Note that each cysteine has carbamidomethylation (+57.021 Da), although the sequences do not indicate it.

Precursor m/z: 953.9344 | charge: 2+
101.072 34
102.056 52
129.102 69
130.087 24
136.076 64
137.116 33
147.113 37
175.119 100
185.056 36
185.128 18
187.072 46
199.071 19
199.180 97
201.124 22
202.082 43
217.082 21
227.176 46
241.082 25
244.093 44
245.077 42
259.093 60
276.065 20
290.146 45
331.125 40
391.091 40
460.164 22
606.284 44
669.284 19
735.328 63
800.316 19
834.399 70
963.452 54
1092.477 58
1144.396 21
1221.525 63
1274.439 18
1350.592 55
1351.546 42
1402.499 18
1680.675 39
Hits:
- IISNEEEEEVEENSTR [99%]
Precursor mass error: +5.4 ppm; Backbone bonds with an ion: 8 of 15; Neutral mass: 1905.854 Da
Peak identities:
  102.056 Imm-E
  175.119 y1+
  199.180 a2+
  201.124 int(IS)
  202.082 int(SN)
  227.176 b2+
  241.082 int(EE-H2O)
  244.093 int(NE)
  259.093 int(EE)
  331.125 int(SNE)
  606.284 y5+
  735.328 y6+
  834.399 y7+
  963.452 y8+
  1092.477 y9+
  1221.525 y10+
  1680.675 y14+

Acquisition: Organism(s): Homo sapiens. Fragmented using HCD.